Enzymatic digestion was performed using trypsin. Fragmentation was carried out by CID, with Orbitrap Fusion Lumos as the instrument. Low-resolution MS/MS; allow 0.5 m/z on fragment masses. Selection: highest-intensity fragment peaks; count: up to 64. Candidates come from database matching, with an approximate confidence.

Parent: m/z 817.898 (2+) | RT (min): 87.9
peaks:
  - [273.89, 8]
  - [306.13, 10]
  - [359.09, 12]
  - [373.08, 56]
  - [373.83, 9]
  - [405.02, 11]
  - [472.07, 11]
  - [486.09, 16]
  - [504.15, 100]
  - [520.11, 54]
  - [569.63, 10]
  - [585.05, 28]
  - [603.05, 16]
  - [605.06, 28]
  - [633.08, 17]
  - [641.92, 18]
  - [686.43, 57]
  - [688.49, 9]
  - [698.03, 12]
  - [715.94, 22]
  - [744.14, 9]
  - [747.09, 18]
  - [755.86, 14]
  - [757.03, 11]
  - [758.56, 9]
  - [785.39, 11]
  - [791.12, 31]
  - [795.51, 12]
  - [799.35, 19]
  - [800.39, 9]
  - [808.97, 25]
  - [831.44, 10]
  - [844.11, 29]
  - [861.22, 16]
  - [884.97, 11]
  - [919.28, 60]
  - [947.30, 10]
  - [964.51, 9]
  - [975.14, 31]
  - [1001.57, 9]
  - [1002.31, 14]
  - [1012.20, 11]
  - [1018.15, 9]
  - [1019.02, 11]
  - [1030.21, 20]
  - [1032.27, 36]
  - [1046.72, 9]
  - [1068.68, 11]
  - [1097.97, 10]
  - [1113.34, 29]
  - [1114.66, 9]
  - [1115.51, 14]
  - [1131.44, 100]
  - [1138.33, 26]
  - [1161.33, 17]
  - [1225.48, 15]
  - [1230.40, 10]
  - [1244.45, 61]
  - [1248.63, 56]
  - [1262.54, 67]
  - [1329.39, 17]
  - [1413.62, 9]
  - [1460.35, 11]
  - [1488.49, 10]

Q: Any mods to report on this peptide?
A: The answer is no.

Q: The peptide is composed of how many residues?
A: Residues: 14.

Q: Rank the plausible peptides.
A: MAALSEIQWTMPEK
Match probability: 0.99

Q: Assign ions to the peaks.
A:
373.08	y3 +PEK
504.15	y4 +M
605.06	y5 +T
791.12	y6 +W
919.28	y7 +Q
1032.27	y8 +I
1161.33	y9 +E
1248.63	y10 +S
273.89	b3 +MAA
603.05	b6 +LSE
844.11	b8 +IQ
1030.21	b9 +W
1131.44	b10 +T
1262.54	b11 +M
1488.49	b13 +PE
486.09	y4-H2O
1230.40	y10-H2O
585.05	b6-H2O
698.03	b7-H2O
1012.20	b9-H2O
1113.34	b10-H2O
1244.45	b11-H2O
359.09	a4
808.97	prec-H2O 2+

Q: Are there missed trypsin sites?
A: No missed cleavages.

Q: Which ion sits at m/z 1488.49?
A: At m/z 1488.49: b13, corresponding to the first 13 residues (MAALSEIQWTMPE), charge 1+.

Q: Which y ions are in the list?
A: y3, y4, y5, y6, y7, y8, y9 and y10.